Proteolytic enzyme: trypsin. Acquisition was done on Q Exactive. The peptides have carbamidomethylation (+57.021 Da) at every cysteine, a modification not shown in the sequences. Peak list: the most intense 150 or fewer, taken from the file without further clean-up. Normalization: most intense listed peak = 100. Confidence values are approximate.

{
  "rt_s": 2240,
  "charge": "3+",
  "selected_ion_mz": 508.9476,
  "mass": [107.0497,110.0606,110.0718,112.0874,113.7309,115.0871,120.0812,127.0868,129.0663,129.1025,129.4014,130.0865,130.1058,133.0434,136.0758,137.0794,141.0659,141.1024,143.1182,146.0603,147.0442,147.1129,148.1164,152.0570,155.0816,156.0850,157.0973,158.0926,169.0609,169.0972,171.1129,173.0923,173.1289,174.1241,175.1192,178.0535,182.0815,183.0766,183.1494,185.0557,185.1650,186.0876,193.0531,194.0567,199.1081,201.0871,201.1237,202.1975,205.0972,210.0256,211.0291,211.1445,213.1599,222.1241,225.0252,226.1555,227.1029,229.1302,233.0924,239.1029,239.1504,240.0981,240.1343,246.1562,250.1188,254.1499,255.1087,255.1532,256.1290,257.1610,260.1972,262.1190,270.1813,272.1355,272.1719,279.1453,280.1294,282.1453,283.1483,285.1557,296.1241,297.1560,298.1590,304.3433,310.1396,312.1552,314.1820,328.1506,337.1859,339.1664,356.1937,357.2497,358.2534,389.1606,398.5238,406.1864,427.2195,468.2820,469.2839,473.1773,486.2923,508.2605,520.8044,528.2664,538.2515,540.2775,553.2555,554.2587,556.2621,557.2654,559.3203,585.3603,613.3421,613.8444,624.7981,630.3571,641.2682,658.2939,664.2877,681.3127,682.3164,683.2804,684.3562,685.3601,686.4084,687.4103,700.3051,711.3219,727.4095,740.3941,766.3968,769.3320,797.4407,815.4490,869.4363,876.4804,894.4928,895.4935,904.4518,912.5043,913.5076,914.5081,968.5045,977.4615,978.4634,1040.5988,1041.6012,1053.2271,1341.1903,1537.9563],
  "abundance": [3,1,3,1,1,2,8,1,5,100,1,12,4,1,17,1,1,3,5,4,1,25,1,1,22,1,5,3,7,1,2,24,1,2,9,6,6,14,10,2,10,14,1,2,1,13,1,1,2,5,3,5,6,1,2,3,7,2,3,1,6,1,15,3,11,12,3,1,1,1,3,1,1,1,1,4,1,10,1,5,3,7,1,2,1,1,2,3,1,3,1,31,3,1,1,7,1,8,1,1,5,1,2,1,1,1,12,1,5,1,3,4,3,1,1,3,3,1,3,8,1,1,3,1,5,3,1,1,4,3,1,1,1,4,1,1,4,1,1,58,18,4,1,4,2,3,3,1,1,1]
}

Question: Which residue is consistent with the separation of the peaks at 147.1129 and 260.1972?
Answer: Gap 113.0843: leucine or isoleucine (L/I), residue mass 113.0841.

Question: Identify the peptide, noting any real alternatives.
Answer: EAVGQKPETVEPIK (confidence 99%)

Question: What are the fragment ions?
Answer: 129.1025 -> y1-H2O; 130.0865 -> y1-NH3; 130.1058 -> y1-H2O M+1; 147.1129 -> y1; 148.1164 -> y1 M+1; 173.0923 -> a2; 183.0766 -> b2-H2O; 201.0871 -> b2; 260.1972 -> y2; 282.1453 -> b3-H2O; 283.1483 -> b3-H2O M+1; 285.1557 -> internal-VGQ; 310.1396 -> internal-PET-H2O; 314.1820 -> internal-GQK; 328.1506 -> internal-PET; 339.1664 -> b4-H2O; 356.1937 -> internal-AVGQ; 357.2497 -> y3; 358.2534 -> y3 M+1; 427.2195 -> internal-PETV; 468.2820 -> y4-H2O; 469.2839 -> y4-H2O M+1; 486.2923 -> y4; 520.8044 -> y9 2+; 556.2621 -> internal-PETVE; 557.2654 -> internal-PETVE M+1; 585.3603 -> y5; 686.4084 -> y6; 687.4103 -> y6 M+1; 797.4407 -> y7-H2O; 815.4490 -> y7; 894.4928 -> y8-H2O; 895.4935 -> y8-H2O M+1; 912.5043 -> y8; 913.5076 -> y8 M+1; 914.5081 -> y8 M+2; 1040.5988 -> y9; 1041.6012 -> y9 M+1

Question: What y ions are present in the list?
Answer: y1, y2, y3, y4, y5, y6, y7, y8 and y9.